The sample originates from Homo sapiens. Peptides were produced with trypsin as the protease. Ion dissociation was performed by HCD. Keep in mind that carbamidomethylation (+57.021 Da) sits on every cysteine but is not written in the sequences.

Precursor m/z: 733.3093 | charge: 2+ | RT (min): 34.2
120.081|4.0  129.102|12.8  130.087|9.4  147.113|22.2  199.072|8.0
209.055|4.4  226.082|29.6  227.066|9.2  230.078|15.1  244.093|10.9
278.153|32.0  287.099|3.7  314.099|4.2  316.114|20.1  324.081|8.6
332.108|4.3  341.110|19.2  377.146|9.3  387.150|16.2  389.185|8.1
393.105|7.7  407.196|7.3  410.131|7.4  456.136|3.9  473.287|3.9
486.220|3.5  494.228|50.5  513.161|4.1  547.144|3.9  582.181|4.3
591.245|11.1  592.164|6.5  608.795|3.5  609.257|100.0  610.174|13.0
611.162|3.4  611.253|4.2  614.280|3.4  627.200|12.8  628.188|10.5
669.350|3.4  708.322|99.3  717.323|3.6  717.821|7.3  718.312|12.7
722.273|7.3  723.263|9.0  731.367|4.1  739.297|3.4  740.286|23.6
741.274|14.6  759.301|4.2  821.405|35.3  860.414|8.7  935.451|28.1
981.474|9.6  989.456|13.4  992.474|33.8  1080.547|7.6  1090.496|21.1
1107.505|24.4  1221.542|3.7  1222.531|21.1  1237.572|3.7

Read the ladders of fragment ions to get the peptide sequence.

The neutral mass of the precursor (m/z 733.3093, 2+) is 1464.604 Da.

Reading the y ions from the C-terminus, with water plus a proton (19.018) as the start:
y1 147.113: +128.095 = K
y2 278.153: +131.040 = M
y3 407.196: +129.043 = E
y4 494.228: +87.032 = S
y5 609.257: +115.029 = D
y6 708.322: +99.065 = V
y7 821.405: +113.083 = L/I
y8 935.451: +114.046 = N
y9 992.474: +57.023 = G
y10 1107.505: +115.031 = a mass that would fit D
y11 1222.531: +115.026 = D
Whole peptide (MH+) minus the last y ion: 243.08 = a gap that fits D + Q, or E + N (order open)

Sequence with mass gaps: <gap 243.08>D<gap 115.031>GNLVDSEMK. Each L may be isoleucine.

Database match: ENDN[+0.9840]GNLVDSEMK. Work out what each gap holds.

Gap 243.08 -> EN (243.086)
Gap 115.031 -> N[+0.9840] (115.027)
Peptide mass: 1464.604 Da (calculated).

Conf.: 0.99
Assigned peaks: 129.102 [y1-H2O]; 130.087 [y1-NH3]; 147.113 [y1]; 226.082 [b2-H2O]; 227.066 [b2-NH3]; 230.078 [internal ND]; 244.093 [b2]; 278.153 [y2]; 287.099 [internal N[+0.9840]GN]; 314.099 [internal DSE-H2O]; 332.108 [internal DSE]; 341.110 [b3-H2O]; 389.185 [y3-H2O]; 407.196 [y3]; 456.136 [b4-H2O]; 494.228 [y4]; 513.161 [b5-H2O]; 591.245 [y5-H2O]; 609.257 [y5]; 627.200 [b6-H2O]; 628.188 [b6-NH3]; 708.322 [y6]; 740.286 [b7-H2O]; 741.274 [b7-NH3]; 821.405 [y7]; 935.451 [y8]; 992.474 [y9]; 1107.505 [y10]; 1222.531 [y11]